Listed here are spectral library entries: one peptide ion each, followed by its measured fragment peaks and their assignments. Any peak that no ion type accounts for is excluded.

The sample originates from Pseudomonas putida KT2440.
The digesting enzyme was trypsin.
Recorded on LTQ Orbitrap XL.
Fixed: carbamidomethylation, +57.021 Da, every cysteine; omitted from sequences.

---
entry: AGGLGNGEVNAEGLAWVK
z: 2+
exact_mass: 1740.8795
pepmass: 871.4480
mz_array: [147.113, 159.092, 186.087, 246.182, 432.261, 453.209, 503.297, 639.277, 673.405, 802.451, 873.484, 987.523, 1086.591, 1215.655, 1272.669, 1386.706, 1443.719]
intensity_array: [29.4, 18.2, 21.5, 29.9, 43.5, 33.4, 32.8, 7.8, 42.9, 16.9, 28.6, 100.0, 76.5, 16.1, 53.7, 16.5, 60.8]
assignment: ["y1", "imm(W)", "b3", "y2", "y3", "b6-NH3", "y4", "b8-NH3", "y6", "y7", "y8", "y9", "y10", "y11", "y12", "y13", "y14"]
Certainty: near certain, 99%